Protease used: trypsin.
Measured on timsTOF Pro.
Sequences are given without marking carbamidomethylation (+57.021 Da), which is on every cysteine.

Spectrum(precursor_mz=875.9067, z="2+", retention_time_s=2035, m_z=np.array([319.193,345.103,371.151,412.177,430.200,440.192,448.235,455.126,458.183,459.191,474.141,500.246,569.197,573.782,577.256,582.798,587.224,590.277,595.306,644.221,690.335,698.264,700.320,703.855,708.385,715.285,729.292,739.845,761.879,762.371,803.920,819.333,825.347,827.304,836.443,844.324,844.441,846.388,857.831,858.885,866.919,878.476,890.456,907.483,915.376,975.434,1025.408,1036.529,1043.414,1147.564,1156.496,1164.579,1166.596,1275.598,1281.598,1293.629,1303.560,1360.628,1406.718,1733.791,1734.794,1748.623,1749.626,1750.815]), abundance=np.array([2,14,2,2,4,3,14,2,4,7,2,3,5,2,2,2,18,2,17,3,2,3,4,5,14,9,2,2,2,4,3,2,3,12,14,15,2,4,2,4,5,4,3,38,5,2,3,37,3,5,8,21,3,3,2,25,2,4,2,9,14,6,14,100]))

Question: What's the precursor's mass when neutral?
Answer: It comes to 1749.799 Da, via (m/z − 1.00728) × 2.

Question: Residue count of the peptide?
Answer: Peptide length = 15 residues.

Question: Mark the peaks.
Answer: 319.19 [y3 +ATK] | 448.24 [y4 +E] | 595.31 [y5 +F] | 708.39 [y6 +L] | 836.44 [y7 +Q] | 907.48 [y8 +A] | 1036.53 [y9 +E] | 1164.58 [y10 +Q] | 582.80 [y10^2+] | 1293.63 [y11 +E] | 1406.72 [y12 +L] | 703.86 [y12^2+] | 345.10 [b3 +DND] | 458.18 [b4 +L] | 587.22 [b5 +E] | 715.29 [b6 +Q] | 844.32 [b7 +E] | 915.38 [b8 +A] | 1043.41 [b9 +Q] | 1156.50 [b10 +L] | 1303.56 [b11 +F] | 890.46 [y8-17] | 1147.56 [y10-17] | 573.78 [y10-18^2+] | 1275.60 [y11-18] | 698.26 [b6-17] | 827.30 [b7-17] | 1025.41 [b9-18]

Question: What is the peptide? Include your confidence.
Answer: DNDLEQEAQLFEATK
Assignment confidence: 99%

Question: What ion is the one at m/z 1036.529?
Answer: Peak m/z 1036.529 -> y9: the last 9 residues (EAQLFEATK), charge 1+.

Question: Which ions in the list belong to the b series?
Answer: b3, b4, b5, b6, b7, b8, b9, b10 and b11.

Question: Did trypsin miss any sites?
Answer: Zero.